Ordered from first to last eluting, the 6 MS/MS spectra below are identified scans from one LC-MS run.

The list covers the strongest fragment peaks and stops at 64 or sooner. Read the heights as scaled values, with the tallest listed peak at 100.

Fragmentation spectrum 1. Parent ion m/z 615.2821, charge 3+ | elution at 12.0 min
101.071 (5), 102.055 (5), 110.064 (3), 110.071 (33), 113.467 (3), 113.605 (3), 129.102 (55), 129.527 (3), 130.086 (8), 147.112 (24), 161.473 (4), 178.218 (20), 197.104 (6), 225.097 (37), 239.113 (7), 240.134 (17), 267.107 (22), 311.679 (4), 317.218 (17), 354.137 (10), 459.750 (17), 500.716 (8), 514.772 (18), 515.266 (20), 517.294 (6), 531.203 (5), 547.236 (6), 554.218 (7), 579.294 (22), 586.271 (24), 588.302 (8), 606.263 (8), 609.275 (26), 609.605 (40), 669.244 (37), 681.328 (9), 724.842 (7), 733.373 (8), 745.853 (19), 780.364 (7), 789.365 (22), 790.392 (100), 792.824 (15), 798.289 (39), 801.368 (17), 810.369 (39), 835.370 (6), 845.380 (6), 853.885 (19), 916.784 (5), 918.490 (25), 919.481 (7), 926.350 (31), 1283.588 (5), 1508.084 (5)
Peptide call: HEESADEQKGSEAEGLK, 99%
Molecular formula: C74H118N22O33
Share of listed intensity explained: 73%
Observed mass: 1842.824 Da
Residues the ladder does not order: S11-E12, A13-E14
Peak identities: immonium Q (101.07); immonium E (102.06); immonium H (110.07); y1-H2O (129.10); y1-NH3 (130.09); y1 (147.11); a2 (239.11); b2 (267.11); y3 (317.22); y9²⁺ (459.75); y10-H2O²⁺ (514.77); y10-NH3²⁺ (515.27); y5 (517.29); b10-H2O²⁺ (547.24); b5 (554.22); y11-H2O²⁺ (579.29); y11²⁺ (588.30); parent-H2O³⁺ (609.28); parent-NH3³⁺ (609.61); b6 (669.24); y13²⁺ (681.33); y14²⁺ (724.84); y7 (733.37); y15-H2O²⁺ (780.36); y15²⁺ (789.37); y8 (790.39); b15²⁺ (792.82); b7 (798.29); y16-NH3²⁺ (845.38); y16²⁺ (853.89); y9 (918.49); y9+i (919.48); b8 (926.35)

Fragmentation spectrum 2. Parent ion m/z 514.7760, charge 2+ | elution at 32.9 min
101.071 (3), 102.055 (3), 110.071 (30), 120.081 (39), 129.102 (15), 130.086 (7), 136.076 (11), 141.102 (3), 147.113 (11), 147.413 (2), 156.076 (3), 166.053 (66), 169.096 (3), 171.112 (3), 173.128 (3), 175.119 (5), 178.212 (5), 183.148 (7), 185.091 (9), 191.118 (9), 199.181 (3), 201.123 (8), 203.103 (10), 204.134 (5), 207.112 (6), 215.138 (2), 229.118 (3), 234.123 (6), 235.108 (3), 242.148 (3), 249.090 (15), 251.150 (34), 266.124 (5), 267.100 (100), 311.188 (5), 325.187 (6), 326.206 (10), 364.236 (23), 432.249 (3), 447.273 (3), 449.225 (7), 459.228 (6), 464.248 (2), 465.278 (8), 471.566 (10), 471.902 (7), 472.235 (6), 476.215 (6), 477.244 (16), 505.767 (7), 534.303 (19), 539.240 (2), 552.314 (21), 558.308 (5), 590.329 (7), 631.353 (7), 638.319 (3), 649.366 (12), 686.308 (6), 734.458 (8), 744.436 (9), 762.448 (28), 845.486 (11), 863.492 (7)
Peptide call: LHLTSPITM(+15.99), 99%
Molecular formula: C45H77N11O14S
Share of listed intensity explained: 66%
Observed mass: 1027.537 Da
Residues the ladder does not order: L1-H2
Peak identities: y1-CH4SO (102.06); immonium H (110.07); y1 (166.05); internal-SP (185.09); y2-CH4SO (203.10); internal-LT (215.14); y2-H2O (249.09); b2 (251.15); y2 (267.10); b6²⁺ (325.19); b3 (364.24); b8²⁺ (432.25); b4-H2O (447.27); y8-H2O²⁺ (449.23); y4-H2O (459.23); b4 (465.28); y4 (477.24); parent-H2O²⁺ (505.77); b5-H2O (534.30); b5 (552.31); b6-H2O (631.35); b6 (649.37); a7 (734.46); b7-H2O (744.44); b7 (762.45); b8-H2O (845.49); b8 (863.49)

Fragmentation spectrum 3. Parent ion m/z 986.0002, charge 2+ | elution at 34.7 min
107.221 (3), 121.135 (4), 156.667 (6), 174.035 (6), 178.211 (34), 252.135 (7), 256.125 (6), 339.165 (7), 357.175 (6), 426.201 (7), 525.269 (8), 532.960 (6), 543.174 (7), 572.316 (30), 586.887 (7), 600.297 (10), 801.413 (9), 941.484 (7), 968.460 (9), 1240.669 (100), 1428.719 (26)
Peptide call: SPATSVGMPLSAATQPGSVGR, 90%
Molecular formula: C82H139N25O29S
Share of listed intensity explained: 71%
Observed mass: 1969.986 Da
Residues the ladder does not order: S1-A3, S5-V6, P9-L10, S11-A13, T14-Q15, P16-R21
Peak identities: b3 (256.13); b4-H2O (339.17); b4 (357.18); b5-H2O (426.20); b6-H2O (525.27); y6 (572.32); b7 (600.30); y8 (801.41); b10 (941.48); y13 (1240.67); y15 (1428.72)

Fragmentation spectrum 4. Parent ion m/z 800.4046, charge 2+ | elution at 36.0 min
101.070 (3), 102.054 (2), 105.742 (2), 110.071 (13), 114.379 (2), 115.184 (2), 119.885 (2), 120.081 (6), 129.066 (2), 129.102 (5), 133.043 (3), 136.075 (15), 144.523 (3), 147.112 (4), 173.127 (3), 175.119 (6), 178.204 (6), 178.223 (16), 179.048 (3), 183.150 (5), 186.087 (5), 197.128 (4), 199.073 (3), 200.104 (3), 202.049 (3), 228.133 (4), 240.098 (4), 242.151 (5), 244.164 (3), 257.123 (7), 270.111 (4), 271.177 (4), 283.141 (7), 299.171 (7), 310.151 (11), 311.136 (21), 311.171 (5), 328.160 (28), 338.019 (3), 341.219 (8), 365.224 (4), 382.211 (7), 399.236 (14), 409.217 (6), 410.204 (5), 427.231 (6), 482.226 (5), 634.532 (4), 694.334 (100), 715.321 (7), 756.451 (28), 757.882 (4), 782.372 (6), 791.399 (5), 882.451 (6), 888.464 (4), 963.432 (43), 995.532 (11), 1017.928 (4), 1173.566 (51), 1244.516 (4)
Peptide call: QGAAVPLPGDPPHALC(+57.02), 90%
Molecular formula: C70H110N20O21S
Share of listed intensity explained: 62%
Observed mass: 1598.795 Da
Residues the ladder does not order: Q1-G2, P6-L7, P8-D10, P11-L15
Peak identities: a1 (101.07); immonium H (110.07); internal-GA (129.07); immonium C(cam) (133.04); y1 (179.05); b2 (186.09); internal-VP (197.13); internal-GAA (200.10); b3-NH3 (240.10); internal-AAV (242.15); b3 (257.12); internal-PGD (270.11); internal-GAAV (299.17); b4-H2O (310.15); b4-NH3 (311.14); b4 (328.16); a5 (399.24); b5-H2O (409.22); b5-NH3 (410.20); b5 (427.23); y6 (694.33); parent-H2O²⁺ (791.40); y9 (963.43); y11 (1173.57)

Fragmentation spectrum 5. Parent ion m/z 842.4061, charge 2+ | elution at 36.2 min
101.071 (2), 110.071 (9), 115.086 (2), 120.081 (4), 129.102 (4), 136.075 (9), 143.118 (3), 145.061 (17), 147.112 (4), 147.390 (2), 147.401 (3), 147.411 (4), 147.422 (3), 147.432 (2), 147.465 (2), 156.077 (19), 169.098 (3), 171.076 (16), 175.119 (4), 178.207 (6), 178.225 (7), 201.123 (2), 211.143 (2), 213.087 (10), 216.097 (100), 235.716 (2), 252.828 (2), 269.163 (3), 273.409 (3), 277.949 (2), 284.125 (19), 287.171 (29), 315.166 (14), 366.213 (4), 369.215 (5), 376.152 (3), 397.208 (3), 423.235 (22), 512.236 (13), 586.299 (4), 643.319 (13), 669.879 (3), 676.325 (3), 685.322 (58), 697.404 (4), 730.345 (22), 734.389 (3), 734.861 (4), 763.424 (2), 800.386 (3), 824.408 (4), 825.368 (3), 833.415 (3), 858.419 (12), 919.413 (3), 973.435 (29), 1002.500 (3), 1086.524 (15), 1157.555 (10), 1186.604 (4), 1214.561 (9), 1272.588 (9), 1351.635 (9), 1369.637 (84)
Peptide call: SGAVPDALDQSGYGPLH, 99%
Molecular formula: C73H110N20O26
Share of listed intensity explained: 81%
Observed mass: 1682.798 Da
Residues the ladder does not order: S1-G2
Peak identities: immonium Q (101.07); immonium H (110.07); immonium Y (136.08); b2 (145.06); y1 (156.08); internal-PL (211.14); internal-PD (213.09); b3 (216.10); y2 (269.16); internal-PDA (284.13); a4 (287.17); b4 (315.17); y3 (366.21); internal-PDAL (397.21); y4 (423.24); internal-PDALD (512.24); y5 (586.30); y6 (643.32); y13-H2O²⁺ (676.33); y13²⁺ (685.32); y7 (730.35); y14²⁺ (734.86); y8 (858.42); y9 (973.44); y10 (1086.52); y11 (1157.56); y12 (1272.59); y13-H2O (1351.64); y13 (1369.64)

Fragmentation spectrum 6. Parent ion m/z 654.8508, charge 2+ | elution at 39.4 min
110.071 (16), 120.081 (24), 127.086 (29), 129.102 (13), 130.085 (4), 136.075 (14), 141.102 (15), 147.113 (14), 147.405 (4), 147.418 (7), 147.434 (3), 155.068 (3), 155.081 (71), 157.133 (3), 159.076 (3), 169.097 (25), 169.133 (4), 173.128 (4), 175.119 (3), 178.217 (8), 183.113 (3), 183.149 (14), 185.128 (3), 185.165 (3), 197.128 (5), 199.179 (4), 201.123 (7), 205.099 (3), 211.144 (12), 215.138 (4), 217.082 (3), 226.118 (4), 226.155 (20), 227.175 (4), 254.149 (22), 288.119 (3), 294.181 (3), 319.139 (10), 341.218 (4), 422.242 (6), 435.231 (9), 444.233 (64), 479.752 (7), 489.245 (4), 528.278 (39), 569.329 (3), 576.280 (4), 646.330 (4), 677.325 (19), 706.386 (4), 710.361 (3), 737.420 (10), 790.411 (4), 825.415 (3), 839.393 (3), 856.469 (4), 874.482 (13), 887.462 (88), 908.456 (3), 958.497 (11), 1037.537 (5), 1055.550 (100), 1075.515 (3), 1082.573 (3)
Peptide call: GPVPAPLTSGLHY, 99%
Molecular formula: C61H93N15O17
Share of listed intensity explained: 78%
Observed mass: 1307.687 Da
Residues the ladder does not order: G1-P2, G10-L11, H12-Y13
Peak identities: immonium H (110.07); a2 (127.09); immonium Y (136.08); internal-PA-CO (141.10); b2 (155.08); internal-PA (169.10); internal-PV-CO (169.13); internal-PL-CO (183.15); internal-PV (197.13); internal-PL (211.14); internal-LT (215.14); a3 (226.16); b3 (254.15); internal-PVP (294.18); y2 (319.14); b5 (422.24); y8-H2O²⁺ (435.23); y8²⁺ (444.23); y9²⁺ (479.75); y4 (489.25); y10²⁺ (528.28); internal-PLTSGL (569.33); y5 (576.28); parent-NH3²⁺ (646.33); y6 (677.33); y7 (790.41); y8 (887.46); y9 (958.50); y10-H2O (1037.54); y10 (1055.55)

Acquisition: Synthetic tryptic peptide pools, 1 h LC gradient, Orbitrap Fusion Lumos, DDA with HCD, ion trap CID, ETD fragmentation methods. The sample: run type: standard; material: synthetic tryptic peptide pool. Method used for fragmentation: HCD. Source: synthetic peptides.